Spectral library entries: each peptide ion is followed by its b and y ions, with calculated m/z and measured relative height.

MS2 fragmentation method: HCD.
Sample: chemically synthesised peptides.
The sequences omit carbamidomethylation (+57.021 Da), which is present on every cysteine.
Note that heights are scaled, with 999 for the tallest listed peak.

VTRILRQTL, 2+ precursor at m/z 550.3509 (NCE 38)
132.102   361 [y1]
201.123   489 [b2]
233.150   414 [y2]
357.224   489 [b3]
370.250   946 [b6++]
434.280   138 [b7++]
450.293   255 [y7++]
470.309   255 [b4]
484.804   276 [b8++]
500.817   213 [y8++]
517.309   361 [y4]
583.393   489 [b5]
630.393   712 [y5]
739.494   276 [b6]
743.477   999 [y6]

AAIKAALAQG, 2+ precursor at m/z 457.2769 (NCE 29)
143.081   210 [b2]
204.098   280 [y2]
256.166   80 [b3]
275.135   40 [y3]
320.213   50 [b7++]
355.732   90 [b8++]
384.261   280 [b4]
455.298   490 [b5]
526.335   559 [b6]
639.419   999 [b7]
658.388   40 [y7]
710.456   569 [b8]
771.472   50 [y8]

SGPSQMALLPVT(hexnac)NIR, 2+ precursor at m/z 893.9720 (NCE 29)
175.119   30 [y1]
242.114   60 [b3]
457.204   70 [b5]
588.245   70 [b6]
659.282   100 [b7]
772.366   250 [b8]
885.450   250 [b9]
902.494   999 [y6]
1015.578   380 [y7]
1128.662   370 [y8]
1199.699   370 [y9]
1330.740   210 [y10]

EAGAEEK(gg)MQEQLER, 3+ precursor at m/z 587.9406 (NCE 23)
175.119   60 [y1]
201.087   90 [b2]
258.108   80 [b3]
273.156   30 [y4++]
304.162   130 [y2]
329.146   20 [b4]
337.677   20 [y5++]
401.706   110 [y6++]
417.246   170 [y3]
467.227   100 [y7++]
480.708   20 [b8++]
544.737   20 [b9++]
545.304   260 [y4]
588.296   999 [y8++]
609.259   20 [b10++]
652.817   240 [y9++]
674.347   440 [y5]
717.338   270 [y10++]
752.857   50 [y11++]
781.367   460 [y12++]
794.351   20 [b13++]
802.405   280 [y6]
816.886   60 [y13++]
829.369   20 [b7]
933.446   90 [y7]
960.409   20 [b8]

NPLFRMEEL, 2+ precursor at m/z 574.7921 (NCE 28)
132.102   280 [y1]
212.103   160 [b2]
261.145   40 [y2]
325.187   200 [b3]
380.202   10 [b6++]
390.187   20 [y3]
444.723   30 [b7++]
469.244   30 [y7++]
472.255   20 [b4]
509.245   90 [b8++]
517.771   679 [y8++]
628.357   60 [b5]
677.329   250 [y5]
759.397   30 [b6]
824.397   999 [y6]
888.440   150 [b7]
937.481   460 [y7]
1017.482   170 [b8]
1034.534   90 [y8]

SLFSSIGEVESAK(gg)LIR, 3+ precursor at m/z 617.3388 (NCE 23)
175.119   30 [y1]
201.123   280 [b2]
288.203   20 [y2]
348.192   70 [b3]
401.287   20 [y3]
435.224   30 [b4]
515.306   20 [y8++]
579.828   10 [y9++]
608.338   150 [y10++]
643.425   20 [y4]
664.880   80 [y11++]
708.396   160 [y12++]
714.462   20 [y5]
751.912   390 [y13++]
801.494   40 [y6]
825.446   999 [y14++]
930.537   40 [y7]
1029.605   20 [y8]
1215.669   30 [y10]

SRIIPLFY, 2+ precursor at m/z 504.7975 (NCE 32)
182.081   390 [y1]
244.140   30 [b2]
284.184   130 [b5++]
329.150   250 [y2]
357.224   50 [b3]
470.309   360 [b4]
539.286   20 [y4]
567.361   30 [b5]
680.445   999 [b6]
827.514   370 [b7]

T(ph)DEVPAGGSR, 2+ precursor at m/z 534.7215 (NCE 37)
175.119   50 [y1]
272.646   130 [y6++]
322.180   10 [y7++]
376.194   40 [y4]
426.091   30 [b3]
447.231   50 [y5]
544.284   999 [y6]
643.352   270 [y7]
772.395   40 [y8]
887.422   40 [y9]

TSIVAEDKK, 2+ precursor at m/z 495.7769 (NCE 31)
147.113   50 [y1]
189.087   360 [b2]
275.208   280 [y2]
302.171   210 [b3]
345.195   40 [y6++]
390.235   70 [y3]
401.239   60 [b4]
401.737   280 [y7++]
445.253   150 [y8++]
519.277   120 [y4]
590.314   699 [y5]
689.383   999 [y6]
716.346   20 [b7]
802.467   460 [y7]
889.499   90 [y8]

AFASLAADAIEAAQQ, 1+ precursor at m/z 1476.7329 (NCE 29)
147.076   40 [y1]
219.113   30 [b2]
275.135   180 [y2]
290.150   80 [b3]
346.172   90 [y3]
377.182   80 [b4]
417.209   90 [y4]
490.266   220 [b5]
546.252   120 [y5]
561.303   440 [b6]
632.340   350 [b7]
659.336   110 [y6]
730.373   70 [y7]
747.367   689 [b8]
818.404   999 [b9]
845.400   20 [y8]
916.437   30 [y9]
931.488   470 [b10]
987.474   30 [y10]
1060.531   330 [b11]
1131.568   260 [b12]
1202.605   110 [b13]
1330.664   30 [b14]

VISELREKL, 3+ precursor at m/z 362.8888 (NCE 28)
132.102   270 [y1]
213.160   90 [b2]
260.197   50 [y2]
329.716   110 [y5++]
394.237   70 [y6++]
429.234   140 [b4]
437.753   999 [y7++]
494.295   320 [y8++]
545.341   160 [y4]
658.425   440 [y5]
787.467   250 [y6]
874.499   629 [y7]

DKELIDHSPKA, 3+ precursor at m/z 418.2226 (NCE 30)
218.150   578 [y2]
244.129   749 [b2]
270.150   656 [y5++]
315.203   983 [y3]
327.664   265 [y6++]
373.172   640 [b3]
384.206   406 [y7++]
402.235   999 [y4]
426.217   297 [b7++]
440.748   468 [y8++]
469.733   359 [b8++]
486.256   890 [b4]
505.269   937 [y9++]
518.259   219 [b9++]
539.294   375 [y5]
582.306   265 [b10++]
599.340   265 [b5]
654.321   593 [y6]
714.367   359 [b6]
767.405   406 [y7]
938.458   234 [b8]